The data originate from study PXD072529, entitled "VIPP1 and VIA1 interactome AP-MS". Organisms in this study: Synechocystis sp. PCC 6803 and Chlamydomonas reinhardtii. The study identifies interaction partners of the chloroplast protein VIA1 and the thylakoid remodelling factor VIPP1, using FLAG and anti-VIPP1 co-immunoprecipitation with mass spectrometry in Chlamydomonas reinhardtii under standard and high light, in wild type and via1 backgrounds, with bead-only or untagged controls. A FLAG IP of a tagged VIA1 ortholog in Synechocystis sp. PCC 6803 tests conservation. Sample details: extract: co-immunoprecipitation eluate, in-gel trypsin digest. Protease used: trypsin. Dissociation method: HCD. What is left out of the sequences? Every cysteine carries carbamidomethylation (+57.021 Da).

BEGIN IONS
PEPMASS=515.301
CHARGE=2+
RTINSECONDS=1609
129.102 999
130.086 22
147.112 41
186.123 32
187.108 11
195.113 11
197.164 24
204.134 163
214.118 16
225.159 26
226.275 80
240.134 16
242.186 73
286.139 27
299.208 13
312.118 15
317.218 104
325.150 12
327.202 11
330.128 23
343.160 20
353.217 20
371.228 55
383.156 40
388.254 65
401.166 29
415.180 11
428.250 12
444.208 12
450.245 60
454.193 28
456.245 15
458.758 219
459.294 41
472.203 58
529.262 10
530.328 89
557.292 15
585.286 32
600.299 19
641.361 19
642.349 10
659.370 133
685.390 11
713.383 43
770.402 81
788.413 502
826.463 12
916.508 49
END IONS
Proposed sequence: LKEEAAALGK, 99%
Mods: none
Monoisotopic mass: 1028.5866 Da
Bonds covered: 9 of 9
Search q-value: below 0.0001
Order not fixed by the main ion series: none
Fragment assignments: 129.102 (y1-H2O), 130.086 (y1-NH3), 147.112 (y1), 186.123 (y2-H2O), 187.108 (y2-NH3), 204.134 (y2), 214.118 (internal-AAA), 225.159 (b2-NH3), 242.186 (b2), 299.208 (y3-H2O), 312.118 (internal-EEA-H2O), 317.218 (y3), 327.202 (internal-AAAL), 330.128 (internal-EEA), 343.160 (internal-EAAA), 353.217 (b3-H2O), 371.228 (b3), 388.254 (y4), 401.166 (internal-EEAA), 450.245 (y9-NH3^2), 458.758 (y9^2), 459.294 (y5), 530.328 (y6), 641.361 (y7-H2O), 642.349 (b6), 659.370 (y7), 685.390 (a7), 713.383 (b7), 770.402 (y8-H2O), 788.413 (y8), 826.463 (b8), 916.508 (y9)